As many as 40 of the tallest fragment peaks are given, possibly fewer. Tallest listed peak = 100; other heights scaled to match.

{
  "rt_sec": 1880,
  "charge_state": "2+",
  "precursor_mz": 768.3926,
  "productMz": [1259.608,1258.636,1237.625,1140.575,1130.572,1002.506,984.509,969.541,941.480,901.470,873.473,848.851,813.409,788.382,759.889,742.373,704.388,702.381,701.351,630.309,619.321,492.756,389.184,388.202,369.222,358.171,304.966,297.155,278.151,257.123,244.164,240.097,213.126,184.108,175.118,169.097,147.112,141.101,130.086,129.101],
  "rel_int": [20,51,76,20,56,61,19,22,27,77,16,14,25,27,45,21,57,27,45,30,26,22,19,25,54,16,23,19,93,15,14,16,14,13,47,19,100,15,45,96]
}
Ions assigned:
* 147.11 = y1 +K
* 278.15 = y2 +M
* 630.31 = b6
* 701.35 = b7 +A
* 788.38 = b8 +S
* 901.47 = b9 +L
* 1002.51 = b10 +T
* 1130.57 = b11 +Q
* 1258.64 = b12 +Q
* 129.10 = y1-18
* 130.09 = y1-17
* 389.18 = y3-17
* 984.51 = b10-18
* 492.76 = b10-18(2+)
* 873.47 = a9
* 759.89 = p-17(2+)
* 257.12 = int. QQ
* 358.17 = int. TQQ
Putative peptide: RTETAAASLTQQMK
Assignment confidence: secure
Competing matches: none
Chemical formula: C62H110N20O23S
Theoretical neutral mass: 1534.7773 Da
Precursor error: -4.4 ppm
Matched intensity: 58%
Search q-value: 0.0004
Source protein: Centrosomal protein of 55 kDa (Cep55, Q8BT07)
Measured neutral mass: 1534.771 Da

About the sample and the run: Organism(s): Mus musculus. Proteomic profiling of mouse male germ cells isolated at nine sub-stages of spermatogenesis, from spermatogonia through meiosis to round spermatids. Each sample's peptides were split into five high-pH fractions and each fraction was analysed three times. Conditions of this sample: material: male germ cells; fraction: fraction 3. Digestion was done with trypsin. Mass spectrometer Q Exactive HF, fragmentation HCD.